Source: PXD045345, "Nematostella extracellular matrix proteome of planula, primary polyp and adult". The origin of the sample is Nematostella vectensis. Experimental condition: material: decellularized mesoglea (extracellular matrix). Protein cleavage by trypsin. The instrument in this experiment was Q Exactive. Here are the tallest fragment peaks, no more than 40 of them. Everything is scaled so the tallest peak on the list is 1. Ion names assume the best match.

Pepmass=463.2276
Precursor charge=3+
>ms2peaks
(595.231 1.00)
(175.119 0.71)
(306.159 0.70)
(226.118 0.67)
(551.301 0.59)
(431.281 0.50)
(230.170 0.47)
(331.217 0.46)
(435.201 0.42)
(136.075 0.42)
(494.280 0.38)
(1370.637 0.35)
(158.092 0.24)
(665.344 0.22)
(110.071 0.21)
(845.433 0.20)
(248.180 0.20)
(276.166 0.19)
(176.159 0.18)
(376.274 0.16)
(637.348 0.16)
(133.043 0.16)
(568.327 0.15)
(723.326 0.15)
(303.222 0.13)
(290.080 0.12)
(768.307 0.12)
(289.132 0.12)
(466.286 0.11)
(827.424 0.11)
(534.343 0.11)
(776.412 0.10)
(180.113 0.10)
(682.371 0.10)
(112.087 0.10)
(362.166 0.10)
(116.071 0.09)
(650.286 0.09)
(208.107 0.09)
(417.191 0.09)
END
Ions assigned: y1 +R (175.12); y2 +M (306.16); y3 +E (435.20); y4 +C[+57.0215] (595.23); y1-NH3 (158.09); y2-NH3 (289.13); y3-H2O (417.19); b5-NH3 (776.41); Imm-R-NH3 (112.09); Imm-C(cam) (133.04); Imm-Y (136.08); cleaved tag (230.17)
Sequence: TYGNK[+229.1629]C[+57.0215]EMR
Posterior probability: 99%
Mods: a TMT 6/10/11-plex tag on K5 and carbamidomethylation on C6; Chemical formula: C54[13C]4H95N16[15N]O18S2; Monoisotopic mass: 1386.6587 Da; Mass error: +1.6 ppm; Intensity explained: 43%; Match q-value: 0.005; From protein: Kazal-like domain-containing protein (NEMVEDRAFT_v1g113718, A7SCV7); Order not fixed by the main ion series: T1-K5